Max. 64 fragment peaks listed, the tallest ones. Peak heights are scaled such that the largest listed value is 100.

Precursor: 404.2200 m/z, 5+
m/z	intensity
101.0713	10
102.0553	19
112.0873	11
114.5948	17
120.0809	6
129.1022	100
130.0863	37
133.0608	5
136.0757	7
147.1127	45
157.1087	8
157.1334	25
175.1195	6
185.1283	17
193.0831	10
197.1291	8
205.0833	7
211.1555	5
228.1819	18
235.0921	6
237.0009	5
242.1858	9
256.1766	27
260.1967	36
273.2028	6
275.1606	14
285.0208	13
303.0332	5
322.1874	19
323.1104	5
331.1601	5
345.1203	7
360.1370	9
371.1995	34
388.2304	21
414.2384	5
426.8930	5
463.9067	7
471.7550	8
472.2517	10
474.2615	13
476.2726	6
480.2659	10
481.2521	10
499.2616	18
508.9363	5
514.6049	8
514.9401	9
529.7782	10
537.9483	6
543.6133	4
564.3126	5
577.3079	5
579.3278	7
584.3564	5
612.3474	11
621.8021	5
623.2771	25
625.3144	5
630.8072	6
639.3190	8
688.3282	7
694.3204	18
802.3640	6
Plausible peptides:
#1 RVDQLKSDQSRLDSELK - 99%
Mods: none
Elemental formula: C83H145N27O31
Calculated mass: 2016.0600 Da
Bonds covered: 12 of 16
Protein match: Keratin, type II cytoskeletal 1 (KRT1, P04264)
Taxon: Homo sapiens
Observed mass: 2016.064 Da
Order not shown by the fragments: R1-V2, S10-D13
Assigned peaks: {"129.10": "y1-H2O+", "147.11": "y1+", "130.09": "y1-NH3+", "260.20": "y2+", "371.20": "b3+", "256.18": "b2+", "102.06": "Imm-E", "228.18": "a2+", "499.26": "b4+", "474.26": "y8++", "612.35": "b5+", "112.09": "Imm-R-NH3", "529.78": "y9-NH3++", "101.07": "Imm-Q", "472.25": "internal SRLD", "481.25": "b4-H2O+", "514.94": "b13+++ isotope", "242.19": "y2-H2O+", "514.60": "b13+++", "639.32": "y11++", "471.76": "b8++", "476.27": "y4+", "120.08": "b2-NH3++", "630.81": "y11-NH3++", "414.24": "b7++", "331.16": "internal KSD", "543.61": "b14+++"}

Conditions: In terms of species, the sample is from Homo sapiens. Sample conditions: material: platelets; extract: detergent resistant membranes; treatment: resting; method: LC-MS/MS, Q Exactive. The digesting enzyme was trypsin. Fragmentation used: HCD.